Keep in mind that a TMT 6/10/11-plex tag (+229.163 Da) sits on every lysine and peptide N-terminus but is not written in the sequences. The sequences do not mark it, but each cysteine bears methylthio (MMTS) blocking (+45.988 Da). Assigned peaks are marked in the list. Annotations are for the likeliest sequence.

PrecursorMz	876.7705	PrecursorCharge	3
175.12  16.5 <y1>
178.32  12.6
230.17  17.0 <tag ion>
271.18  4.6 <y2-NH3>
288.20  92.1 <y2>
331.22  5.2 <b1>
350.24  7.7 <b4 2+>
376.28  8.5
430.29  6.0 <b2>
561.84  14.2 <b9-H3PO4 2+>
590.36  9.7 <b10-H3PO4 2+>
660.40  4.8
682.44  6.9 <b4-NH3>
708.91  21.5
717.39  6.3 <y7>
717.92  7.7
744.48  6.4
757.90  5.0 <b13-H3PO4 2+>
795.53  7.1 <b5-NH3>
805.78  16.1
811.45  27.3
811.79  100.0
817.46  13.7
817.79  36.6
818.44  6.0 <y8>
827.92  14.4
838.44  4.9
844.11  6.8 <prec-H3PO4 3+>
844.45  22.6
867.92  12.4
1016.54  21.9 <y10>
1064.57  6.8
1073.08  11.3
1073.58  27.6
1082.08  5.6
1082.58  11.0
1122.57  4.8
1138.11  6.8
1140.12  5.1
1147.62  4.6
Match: TVIRLPSGS[Phospho]GPAS[Phospho]PTTGSAVDIR
P(correct): 0.60
Other possibilities: TVIRLPS[Phospho]GSGPAS[Phospho]PTTGSAVDIR, probability 0.35
The doubt is over which residue is modified.
Protein match: AHNAK nucleoprotein (Ahnak, E9Q616) | Position in protein: 205-227 | Species: Mus musculus | Neutral mass: 2627.290 Da

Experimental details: Origin (species): Mus musculus. Experimental condition: strain: C57BL/6J; material: quadriceps muscle; extract: TiO2 phosphopeptide enrichment (acetyl-lysine flow-through); sex: female; mixed groups: young, aged, aged + Corylin, pooled reference. Protease for the digest: trypsin. Mass spectrometer: Orbitrap Fusion Lumos.